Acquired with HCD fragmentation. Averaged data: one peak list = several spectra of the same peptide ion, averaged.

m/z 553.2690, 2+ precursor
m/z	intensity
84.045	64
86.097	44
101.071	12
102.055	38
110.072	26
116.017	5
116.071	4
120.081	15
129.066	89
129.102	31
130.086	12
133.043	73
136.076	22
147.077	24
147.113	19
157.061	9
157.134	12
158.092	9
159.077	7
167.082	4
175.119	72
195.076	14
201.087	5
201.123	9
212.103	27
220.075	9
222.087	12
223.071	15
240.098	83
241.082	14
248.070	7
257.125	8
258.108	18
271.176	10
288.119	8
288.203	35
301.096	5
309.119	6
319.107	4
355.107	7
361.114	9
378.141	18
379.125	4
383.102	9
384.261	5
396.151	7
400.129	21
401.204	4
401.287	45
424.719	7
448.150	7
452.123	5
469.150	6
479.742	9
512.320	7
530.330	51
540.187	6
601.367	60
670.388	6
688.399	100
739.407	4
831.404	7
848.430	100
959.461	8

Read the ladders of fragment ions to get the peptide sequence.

A neutral mass of 1104.523 Da follows from the precursor at m/z 553.2690 with charge 2+.

y fragments, read from the C-terminus, starting with one water and one proton (19.018):
y1 175.119: +156.101 = R
y2 288.203: +113.084 = L/I
y3 401.287: +113.084 = L/I
y4 530.330: +129.043 = E
y5 601.367: +71.037 = A
y6 688.399: +87.032 = S
y? 848.430: +160.031 = a gap that may be C + G (this step gives no order)
What is left from the last y ion to MH+: 257.10 = a gap that may be A + W, or E + Q (this step gives no order)

Result: [257.10][160.031]SAELLR, incomplete where a mass is shown. Each L may be isoleucine.

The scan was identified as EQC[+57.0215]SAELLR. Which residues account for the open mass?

The gap of 257.10 is EQ, calculated 257.101.
The gap of 160.031 is C[+57.0215], calculated 160.031.
Its calculated mass is 1104.523 Da, and the precursor gives 1104.523.

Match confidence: 99%
Explained peaks: 848.430 -> y7+, 688.399 -> y6+, 240.098 -> b2-H2O+, 133.043 -> imm C(cam), 175.119 -> y1+, 84.045 -> imm E-H2O, 601.367 -> y5+, 530.330 -> y4+, 401.287 -> y3+, 86.097 -> imm L/I, 102.055 -> a1+, 288.203 -> y2+, 400.129 -> b3-H2O+, 258.108 -> b2+, 241.082 -> b2-NH3+, 101.071 -> imm Q, 271.176 -> y2-NH3+, 158.092 -> y1-NH3+, 220.075 -> internal C[+57.0215]S-CO, 479.742 -> y8-H2O++, 288.119 -> internal SAE, 959.461 -> y8-NH3+, 424.719 -> y7++, 448.150 -> internal C[+57.0215]SAE, 159.077 -> internal SA, 512.320 -> y4-H2O+, 248.070 -> internal C[+57.0215]S, 831.404 -> y7-NH3+, 670.388 -> y6-H2O+, 201.087 -> internal AE, 384.261 -> y3-NH3+, 301.096 -> internal C[+57.0215]SA-H2O, 401.204 -> internal SAEL, 319.107 -> internal C[+57.0215]SA